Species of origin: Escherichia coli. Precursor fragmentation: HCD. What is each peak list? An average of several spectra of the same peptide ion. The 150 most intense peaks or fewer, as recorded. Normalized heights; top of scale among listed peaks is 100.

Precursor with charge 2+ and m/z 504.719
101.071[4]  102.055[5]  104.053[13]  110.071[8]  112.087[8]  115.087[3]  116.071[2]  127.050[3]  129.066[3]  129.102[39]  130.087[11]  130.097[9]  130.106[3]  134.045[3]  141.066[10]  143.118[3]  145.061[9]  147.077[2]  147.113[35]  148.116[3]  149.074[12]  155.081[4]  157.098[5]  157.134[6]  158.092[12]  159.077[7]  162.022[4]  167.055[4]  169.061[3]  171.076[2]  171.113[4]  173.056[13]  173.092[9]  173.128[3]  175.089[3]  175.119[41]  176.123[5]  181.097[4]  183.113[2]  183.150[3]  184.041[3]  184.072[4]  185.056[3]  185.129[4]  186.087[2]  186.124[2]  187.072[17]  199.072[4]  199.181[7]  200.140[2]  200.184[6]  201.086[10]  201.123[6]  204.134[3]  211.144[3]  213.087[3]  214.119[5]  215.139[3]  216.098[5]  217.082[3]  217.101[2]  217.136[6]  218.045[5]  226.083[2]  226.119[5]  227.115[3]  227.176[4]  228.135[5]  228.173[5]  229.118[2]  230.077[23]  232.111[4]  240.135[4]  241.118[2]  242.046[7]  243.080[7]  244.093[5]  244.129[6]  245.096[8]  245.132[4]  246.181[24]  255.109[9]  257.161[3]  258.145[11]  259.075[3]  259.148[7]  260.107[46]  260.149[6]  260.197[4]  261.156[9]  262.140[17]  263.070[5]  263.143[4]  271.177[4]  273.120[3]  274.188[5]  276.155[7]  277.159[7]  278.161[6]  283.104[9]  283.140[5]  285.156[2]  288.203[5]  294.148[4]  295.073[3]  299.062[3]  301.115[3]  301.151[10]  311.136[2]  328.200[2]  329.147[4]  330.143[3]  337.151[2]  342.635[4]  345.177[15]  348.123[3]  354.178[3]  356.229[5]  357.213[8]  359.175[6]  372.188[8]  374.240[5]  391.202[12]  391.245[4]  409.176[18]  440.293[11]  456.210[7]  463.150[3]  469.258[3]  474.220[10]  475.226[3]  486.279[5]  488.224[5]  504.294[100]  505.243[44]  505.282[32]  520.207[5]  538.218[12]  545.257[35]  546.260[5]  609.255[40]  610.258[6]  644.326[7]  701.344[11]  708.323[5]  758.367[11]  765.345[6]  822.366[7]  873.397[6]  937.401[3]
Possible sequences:
1) AN[Deamidated]GGVAEM[Oxidation]DK - 0.99
PTMs: deamidation on N2 and oxidation on M8
Calculated monoisotopic mass: 1007.4230 Da
Intensity explained: 36%
Backbone bonds with an ion: 9 of 9
Labelled peaks: 102.055 = E immonium, 104.053 = M immonium, 129.102 = y1-H2O, 130.087 = y1-NH3, 130.106 = y1-H2O isotope, 147.113 = y1, 148.116 = y1 isotope, 159.077 = a2, 169.061 = b2-H2O, 187.072 = b2, 214.119 = int. GGV, 216.098 = a3, 226.083 = b3-H2O, 228.135 = int. GVA, 230.077 = int. N[Deamidated]GG, 244.093 = b3, 244.129 = y2-H2O, 262.140 = y2, 263.143 = y2 isotope, 273.120 = a4, 283.104 = b4-H2O, 285.156 = int. GGVA, 301.115 = b4, 329.147 = int. N[Deamidated]GGV, 345.177 = y3-CH4SO, 348.123 = int. AEM[Oxidation], 409.176 = y3, 463.150 = int. AEM[Oxidation]D, 474.220 = y4-CH4SO, 475.226 = y4-CH4SO isotope, 520.207 = y4-H2O, 538.218 = y4, 545.257 = y5-CH4SO, 546.260 = y5-CH4SO isotope, 609.255 = y5, 610.258 = y5 isotope, 644.326 = y6-CH4SO, 701.344 = y7-CH4SO, 708.323 = y6, 758.367 = y8-CH4SO, 765.345 = y7, 822.366 = y8, 873.397 = y9-CH4SO, 937.401 = y9